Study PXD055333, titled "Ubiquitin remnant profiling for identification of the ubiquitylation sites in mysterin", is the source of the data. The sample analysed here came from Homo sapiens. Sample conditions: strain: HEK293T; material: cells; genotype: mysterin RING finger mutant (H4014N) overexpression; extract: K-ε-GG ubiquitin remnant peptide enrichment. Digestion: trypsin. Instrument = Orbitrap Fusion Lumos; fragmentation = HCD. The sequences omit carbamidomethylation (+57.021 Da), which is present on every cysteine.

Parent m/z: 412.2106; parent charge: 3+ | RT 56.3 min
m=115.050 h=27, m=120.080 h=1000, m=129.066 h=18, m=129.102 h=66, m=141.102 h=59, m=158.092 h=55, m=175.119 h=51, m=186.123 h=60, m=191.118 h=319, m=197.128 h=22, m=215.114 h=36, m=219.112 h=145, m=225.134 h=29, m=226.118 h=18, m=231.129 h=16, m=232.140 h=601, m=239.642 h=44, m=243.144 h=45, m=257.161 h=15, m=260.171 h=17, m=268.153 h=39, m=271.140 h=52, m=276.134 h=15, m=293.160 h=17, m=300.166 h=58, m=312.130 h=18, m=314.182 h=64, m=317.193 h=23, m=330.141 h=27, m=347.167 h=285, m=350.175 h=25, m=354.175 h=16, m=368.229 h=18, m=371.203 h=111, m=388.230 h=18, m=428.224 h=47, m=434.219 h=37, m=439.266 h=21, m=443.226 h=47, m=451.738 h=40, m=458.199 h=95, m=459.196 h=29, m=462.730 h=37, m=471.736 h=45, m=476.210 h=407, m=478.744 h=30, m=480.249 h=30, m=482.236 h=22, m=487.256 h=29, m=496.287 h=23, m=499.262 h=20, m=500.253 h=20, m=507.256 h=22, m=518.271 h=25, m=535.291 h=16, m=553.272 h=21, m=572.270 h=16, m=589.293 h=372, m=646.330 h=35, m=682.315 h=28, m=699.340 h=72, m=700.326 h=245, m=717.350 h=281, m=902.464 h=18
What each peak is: 175.119: y1; 232.140: y2; 347.167: y3; 476.210: y4; 589.293: y5; 717.350: y6; 480.249: y7++; 219.112: b2; 276.134: b3; 518.271: b4; 646.330: b5; 158.092: y1-NH3; 215.114: y2-NH3; 330.141: y3-NH3; 458.199: y4-H2O; 572.270: y5-NH3; 699.340: y6-H2O; 700.326: y6-NH3; 350.175: y6-H2O++; 471.736: y7-NH3++; 371.203: b6-H2O++; 191.118: a2; 129.066: internal AG; 300.166: internal GK(+114.04); 428.224: internal GK(+114.04)Q; 499.262: internal AGK(+114.04)Q; 120.080: F immonium
Plausible peptides: {"FAGK(+114.04)QLEDGR": "confident"}
Modifications: a diglycine remnant of ubiquitin on K4
Chemical formula: C52H83N17O18
Monoisotopic mass: 1233.6102 Da
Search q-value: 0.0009
Measured neutral mass: 1233.610 Da
Specificity: one end was not made by the enzyme